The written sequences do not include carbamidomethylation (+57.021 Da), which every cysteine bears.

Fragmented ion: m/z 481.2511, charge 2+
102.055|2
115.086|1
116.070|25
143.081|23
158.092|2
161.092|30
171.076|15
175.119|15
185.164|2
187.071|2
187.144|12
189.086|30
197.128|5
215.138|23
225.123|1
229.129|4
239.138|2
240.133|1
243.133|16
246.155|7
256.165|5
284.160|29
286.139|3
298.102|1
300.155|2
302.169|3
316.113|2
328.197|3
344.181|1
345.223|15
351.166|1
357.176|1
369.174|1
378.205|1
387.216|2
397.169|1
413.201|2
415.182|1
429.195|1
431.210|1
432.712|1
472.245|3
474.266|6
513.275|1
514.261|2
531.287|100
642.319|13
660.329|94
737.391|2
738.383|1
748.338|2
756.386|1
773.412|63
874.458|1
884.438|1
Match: STLEGEVAR, probability 99%
Molecular formula: C39H68N12O16; Protein match: Myosin-2 heavy chain (mhcA, P08799); Position in protein: 1174-1182
Ion assignments: 102.06 -> imm. E, 158.09 -> y1-NH3, 161.09 -> a2, 171.08 -> b2-H2O, 175.12 -> y1, 187.07 -> internal EG, 187.14 -> internal TL-CO, 189.09 -> b2, 197.13 -> internal TL-H2O, 215.14 -> internal TL, 225.12 -> internal LE-H2O, 229.13 -> y2-NH3, 243.13 -> internal LE, 246.16 -> y2, 284.16 -> b3-H2O, 286.14 -> internal GEV, 298.10 -> internal EGE-H2O, 300.16 -> internal LEG, 302.17 -> b3, 316.11 -> internal EGE, 328.20 -> y3-NH3, 344.18 -> internal TLE, 345.22 -> y3, 357.18 -> internal GEVA, 378.21 -> y7-H2O++, 413.20 -> b4-H2O, 415.18 -> internal EGEV, 429.20 -> internal LEGE, 431.21 -> b4, 472.25 -> p-H2O++, 474.27 -> y4, 513.28 -> y5-H2O, 514.26 -> y5-NH3, 531.29 -> y5, 642.32 -> y6-H2O, 660.33 -> y6, 756.39 -> y7-NH3, 773.41 -> y7, 874.46 -> y8

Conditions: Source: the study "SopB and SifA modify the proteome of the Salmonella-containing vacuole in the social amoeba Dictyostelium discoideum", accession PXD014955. The study covers Dictyostelium discoideum and Salmonella enterica subsp. enterica serovar Typhimurium str. 14028S. The study asks how the Salmonella Typhimurium effectors SopB and SifA remodel the Salmonella-containing vacuole in the amoeba Dictyostelium discoideum. Fractions enriched in the vacuoles were isolated from amoebae infected with wild-type, sopB or sifA bacteria and analysed by gel-fractionated shotgun proteomics. Sample details: fraction: gel slice 2. The sample was digested using trypsin. Fragment spectra were generated by HCD and measured on Q Exactive.